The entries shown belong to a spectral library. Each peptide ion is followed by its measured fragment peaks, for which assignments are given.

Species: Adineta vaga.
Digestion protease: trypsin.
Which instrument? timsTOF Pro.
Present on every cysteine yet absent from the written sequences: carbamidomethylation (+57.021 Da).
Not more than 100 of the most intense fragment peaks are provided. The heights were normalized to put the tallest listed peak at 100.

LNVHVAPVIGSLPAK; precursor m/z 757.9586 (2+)
228.135		5 = b2
237.129		5
240.137		5
269.191		4
290.161		4
294.181		4
297.197		4
310.248		5
315.203		95 = y3
317.125		5
326.139		4
327.203		12 = b3
342.153		6
346.193		4
353.256		5
366.229		5
404.246		5
419.196		5
420.243		6
424.228		5
428.288		12 = y4
436.267		19 = a4
440.286		5
442.279		8
447.235		7 = b4-NH3
461.217		13
464.263		73 = b4
469.292		5
473.417		5
501.816		5
508.289		5
509.349		5
515.319		6 = y5
525.298		6
535.337		25 = a5
540.358		5
554.335		5 = y6-H2O
563.332		100 = b5
567.352		5 = internal-PVIGSL
572.344		18 = y6
587.362		5
591.245		6
592.387		6
594.860		45 = y12^2+
595.323		9
595.363		49 = y12^2+ isotope
596.354		5
606.369		6 = a6
619.292		5
620.382		14
634.369		89 = b6
636.381		22
638.389		8
644.399		17 = y13^2+
644.892		12
658.877		4
669.804		7
676.802		6
685.419		6 = y7
685.433		6
686.851		7
701.422		8 = y14^2+
702.423		11
706.907		8
713.349		6
717.442		5
720.446		6
720.459		6
726.819		5
731.937		5
740.277		5
740.393		5
748.369		5
748.925		6
749.459		13
749.872		5
750.354		5
751.441		6
759.900		5
814.806		6
830.489		12 = b8
881.545		66 = y9
883.541		11
884.557		6
934.576		7 = y10-H2O
942.476		10
943.571		4 = b9
944.576		11
952.538		5
952.583		97 = y10
955.600		5
1041.552		4
1051.650		30 = y11
1052.634		8
1069.622		14 = b11-H2O
1087.624		16 = b11
1182.705		22 = b12-H2O
1188.714		11 = y12
1190.711		7
1200.696		11 = b12
Assignment confidence: 99%

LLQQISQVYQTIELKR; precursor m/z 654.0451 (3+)
243.151		11
244.167		11
251.152		12
270.158		14
353.178		12
353.187		12
355.238		13 = b3
370.209		32 = internal-LQQ
386.687		14
404.163		14
411.225		13
416.303		17 = y3
435.752		12 = y7-NH3^2+
439.226		19
440.214		17
444.227		11
449.746		13
483.294		43 = b4
494.241		13
545.343		40 = y4
547.344		14
553.769		11
557.836		12
567.310		13
568.270		24
572.986		37
575.842		29
578.202		13
578.659		24 = y14^3+
586.978		15
595.672		21
599.322		23
601.998		14
602.808		15
605.824		15
611.340		14
614.755		22
616.680		12
620.845		13
631.832		21
640.308		12
649.658		12
650.807		15
655.975		12
656.825		13
658.394		18
658.431		62 = y5
665.864		15
666.897		13
669.913		11
674.871		12
680.370		11
682.878		100 = y11^2+
684.377		22
687.380		11
693.388		10
704.354		18
708.851		12
710.327		17
718.909		12
719.375		15
722.906		11
723.414		15
738.059		12
739.926		57
745.385		13
759.476		53 = y6
766.055		11
775.416		12
786.430		26
794.449		44 = b7-NH3
794.941		46 = y13-NH3^2+
795.442		58 = y13-NH3^2+ isotope
795.753		18
803.395		11
803.451		56 = y13^2+
805.056		12
820.929		11
831.409		15
849.371		13
849.959		13
850.463		20
852.459		11
858.907		21
858.978		38 = y14-NH3^2+
860.456		12
867.479		76 = y14^2+
870.518		17 = y7-NH3
886.907		15
887.531		55 = y7
897.882		15
910.538		12 = b8
914.017		15
915.019		21 = y15-H2O^2+
925.025		19
966.466		11
1050.589		24 = y8
1050.612		29
1104.604		11
1125.578		11
Assignment confidence: 99%

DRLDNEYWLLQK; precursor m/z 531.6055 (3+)
96.099		3
96.729		3
98.289		3
102.506		3
110.925		3
117.030		3
136.632		3
136.981		3
153.012		3
153.286		3
182.473		3
184.253		3
184.305		3
184.580		3
202.124		3
210.871		3
220.878		3
226.527		3
227.175		38
235.431		3
240.137		33
242.150		26
259.797		3
271.989		3
293.330		3
295.162		42
318.053		11
328.214		3
328.645		3
330.685		3
334.099		3
343.152		25
351.088		16
351.150		14
371.648		3
384.472		3
386.703		3
388.262		18 = y3
415.151		25
416.154		29
437.695		40
440.149		3
443.070		3
482.792		3
483.166		42
498.218		15
500.250		14 = b4
501.344		30 = y4
505.156		32
523.958		27
582.304		30
591.350		26
597.253		16 = b5-NH3
602.267		14
606.809		28
613.748		35
614.279		21 = b5
615.507		11
631.324		17
632.301		26
640.806		43
655.252		28
656.296		22
662.327		19
681.285		15
682.847		28
687.417		23 = y5
687.429		27
691.233		11
715.339		9 = b11-NH3^2+
716.341		26
717.807		23
725.417		23
731.400		6
743.332		100 = b6
743.350		20
745.342		14
745.723		4
766.235		17
807.363		32
813.389		15
832.477		9
835.406		27
850.468		8 = y6
852.496		6
878.406		3 = a7
884.465		17
887.474		18
889.849		33
894.243		16
906.409		26 = b7
934.298		20
935.565		9
940.372		30
978.351		10
1046.402		11
1075.452		21 = b8-NH3
1121.520		12
1161.544		21
1250.575		14
Assignment confidence: 95%